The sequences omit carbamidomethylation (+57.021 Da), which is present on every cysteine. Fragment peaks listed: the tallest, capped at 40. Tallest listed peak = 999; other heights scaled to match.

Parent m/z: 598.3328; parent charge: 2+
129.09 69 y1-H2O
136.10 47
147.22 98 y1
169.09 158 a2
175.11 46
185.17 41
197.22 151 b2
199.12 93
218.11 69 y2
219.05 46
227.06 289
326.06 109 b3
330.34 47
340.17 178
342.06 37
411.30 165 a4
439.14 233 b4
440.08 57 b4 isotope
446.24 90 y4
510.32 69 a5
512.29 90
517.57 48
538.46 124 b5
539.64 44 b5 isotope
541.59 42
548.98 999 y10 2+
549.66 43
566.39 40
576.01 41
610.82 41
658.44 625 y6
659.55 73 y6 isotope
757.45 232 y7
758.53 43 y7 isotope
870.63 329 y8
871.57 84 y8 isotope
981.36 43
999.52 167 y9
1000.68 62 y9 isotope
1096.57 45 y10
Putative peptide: VPELVPDEVAK (confidence 99%)
Mods: none
Elemental formula: C54H90N12O18
Theoretical neutral mass: 1194.6496 Da
Error: +1.2 ppm
Intensity explained: 77%
Bond coverage: 8 of 10
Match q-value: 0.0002
Source protein: NAD(P)H dehydrogenase (quinone) (Mext_4280, A9VY95)
Residues: 38-48
Precursor neutral mass: 1194.651 Da
Order not shown by the fragments: P6-D7, E8-V9

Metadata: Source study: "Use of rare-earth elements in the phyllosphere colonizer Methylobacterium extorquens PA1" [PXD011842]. Sample source (organism): Methylorubrum extorquens PA1. Sample details: strain: PA1; material: bacterial cells. The protease used was trypsin. Fragmentation by HCD; spectra measured on Orbitrap Fusion. Fragment masses are of low resolution, good to about 0.5 m/z.